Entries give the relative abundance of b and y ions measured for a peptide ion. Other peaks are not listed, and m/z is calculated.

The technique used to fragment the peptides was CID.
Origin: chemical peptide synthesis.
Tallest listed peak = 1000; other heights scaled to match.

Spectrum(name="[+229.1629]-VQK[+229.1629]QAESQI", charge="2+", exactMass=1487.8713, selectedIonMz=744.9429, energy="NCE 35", peakList=[(329.239, 90, "b1"), (457.297, 100, "b2"), (471.810, 160, "b4 2+"), (507.329, 230, "b5 2+"), (571.850, 1000, "b6 2+"), (580.827, 30, "y8 2+"), (615.366, 480, "b7 2+"), (675.331, 20, "y6"), (679.396, 760, "b8 2+"), (814.555, 70, "b3"), (942.614, 50, "b4"), (1013.651, 50, "b5"), (1032.589, 60, "y7"), (1142.693, 80, "b6"), (1160.647, 130, "y8"), (1229.725, 40, "b7")])

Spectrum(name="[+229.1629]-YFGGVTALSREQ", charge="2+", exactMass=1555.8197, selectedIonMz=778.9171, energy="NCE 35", peakList=[(276.119, 10, "y2"), (393.234, 370, "b1"), (432.220, 10, "y3"), (519.252, 120, "y4"), (540.302, 250, "b2"), (597.323, 150, "b3"), (632.336, 110, "y5"), (641.361, 510, "b10 2+"), (654.345, 230, "b4"), (703.373, 110, "y6"), (705.883, 970, "b11 2+"), (753.413, 350, "b5"), (804.421, 250, "y7"), (854.461, 250, "b6"), (903.489, 80, "y8"), (925.498, 380, "b7"), (960.511, 210, "y9"), (1017.532, 610, "y10"), (1038.582, 330, "b8"), (1125.614, 110, "b9"), (1164.601, 1000, "y11"), (1410.758, 10, "b11")])

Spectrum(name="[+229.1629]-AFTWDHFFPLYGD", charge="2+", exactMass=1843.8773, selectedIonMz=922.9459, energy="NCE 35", peakList=[(354.130, 41, "y3"), (494.248, 137, "b6 2+"), (549.323, 14, "b3"), (564.266, 356, "y5"), (567.782, 205, "b7 2+"), (641.316, 479, "b8 2+"), (689.843, 96, "b9 2+"), (711.335, 164, "y6"), (735.403, 151, "b4"), (746.385, 521, "b10 2+"), (772.846, 82, "y12 2+"), (827.916, 1000, "b11 2+"), (850.430, 219, "b5"), (856.427, 301, "b12 2+"), (858.403, 41, "y7"), (987.489, 137, "b6"), (995.462, 41, "y8"), (1134.557, 288, "b7"), (1281.625, 712, "b8")])

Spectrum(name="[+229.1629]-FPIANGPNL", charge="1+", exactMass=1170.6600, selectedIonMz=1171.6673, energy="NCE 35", peakList=[(343.198, 20, "y3"), (377.239, 220, "b1"), (400.219, 20, "y4"), (474.291, 80, "b2"), (514.262, 50, "y5"), (585.299, 70, "y6"), (587.375, 420, "b3"), (658.413, 480, "b4"), (772.456, 760, "b5"), (795.436, 1000, "y8"), (829.477, 540, "b6"), (926.530, 40, "b7"), (1040.573, 390, "b8")])